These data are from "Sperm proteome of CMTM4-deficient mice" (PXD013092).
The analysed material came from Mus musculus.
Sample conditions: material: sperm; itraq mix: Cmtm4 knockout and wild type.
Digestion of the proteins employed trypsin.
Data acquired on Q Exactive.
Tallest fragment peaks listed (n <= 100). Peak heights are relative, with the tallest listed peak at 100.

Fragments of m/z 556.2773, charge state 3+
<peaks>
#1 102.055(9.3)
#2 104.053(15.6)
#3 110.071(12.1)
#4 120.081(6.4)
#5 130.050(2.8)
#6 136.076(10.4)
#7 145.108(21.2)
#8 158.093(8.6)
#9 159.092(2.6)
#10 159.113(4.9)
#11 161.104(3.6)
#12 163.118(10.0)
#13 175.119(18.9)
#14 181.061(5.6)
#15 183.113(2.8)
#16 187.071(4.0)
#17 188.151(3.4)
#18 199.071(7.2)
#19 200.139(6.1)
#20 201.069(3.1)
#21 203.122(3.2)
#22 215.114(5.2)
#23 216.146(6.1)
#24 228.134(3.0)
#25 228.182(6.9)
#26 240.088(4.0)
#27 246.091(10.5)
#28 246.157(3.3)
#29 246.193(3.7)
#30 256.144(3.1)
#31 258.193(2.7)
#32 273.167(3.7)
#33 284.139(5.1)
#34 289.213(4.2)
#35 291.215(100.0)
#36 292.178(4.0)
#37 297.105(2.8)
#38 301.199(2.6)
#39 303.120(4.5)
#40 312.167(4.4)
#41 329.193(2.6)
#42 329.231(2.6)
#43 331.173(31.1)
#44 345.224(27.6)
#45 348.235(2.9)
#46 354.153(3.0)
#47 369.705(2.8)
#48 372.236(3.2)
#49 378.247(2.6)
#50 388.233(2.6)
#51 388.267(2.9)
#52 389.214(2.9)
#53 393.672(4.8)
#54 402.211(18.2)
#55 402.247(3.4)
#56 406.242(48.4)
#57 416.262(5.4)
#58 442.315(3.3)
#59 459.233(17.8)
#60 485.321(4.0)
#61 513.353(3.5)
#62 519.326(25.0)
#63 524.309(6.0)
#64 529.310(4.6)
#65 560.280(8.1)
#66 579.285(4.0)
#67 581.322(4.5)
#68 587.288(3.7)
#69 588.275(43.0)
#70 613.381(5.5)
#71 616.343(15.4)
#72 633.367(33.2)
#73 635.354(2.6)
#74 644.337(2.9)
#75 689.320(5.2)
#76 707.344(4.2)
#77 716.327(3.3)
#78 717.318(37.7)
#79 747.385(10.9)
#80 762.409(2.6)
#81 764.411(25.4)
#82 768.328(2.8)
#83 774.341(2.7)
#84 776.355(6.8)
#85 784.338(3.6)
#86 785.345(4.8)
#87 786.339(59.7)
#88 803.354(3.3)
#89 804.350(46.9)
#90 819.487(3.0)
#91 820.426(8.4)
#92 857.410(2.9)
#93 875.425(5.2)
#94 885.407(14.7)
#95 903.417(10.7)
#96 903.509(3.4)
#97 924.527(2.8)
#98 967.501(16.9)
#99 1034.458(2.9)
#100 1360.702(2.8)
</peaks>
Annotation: immonium E 102.055, immonium M 104.053, cleaved tag 145.108, int(N(deam)A) 187.071, a1 188.151, int(NL-CO) 200.139, b1 216.146, int(NL) 228.134, int(MN) 246.091, y1 291.215, b2 331.173, y2-H2O 388.233, y2-NH3 389.214, b3 402.211, y2 406.242, b4 459.233, y3 519.326, a5 560.280, b5 588.275, y4-NH3 616.343, y4 633.367, a6 689.320, b6 717.318, y5-NH3 747.385, y5 764.411, a7 776.355, b7-H2O 786.339, b7 804.350, a8 875.425, b8-H2O 885.407, b8 903.417, b9 1034.458
Plausible peptides:
1. (itraq4)-AN(deam)AGEESVMNLDK(itraq4), probability 99%
Elemental formula: C63[13C]6H115N17[15N]2O26S; Calculated mass: 1665.8123 Da; Error: -1.4 ppm; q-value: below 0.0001; From protein: Succinate dehydrogenase [ubiquinone] flavoprotein subunit, mitochondrial (Sdha, Q8K2B3); Stretches of unproven order: none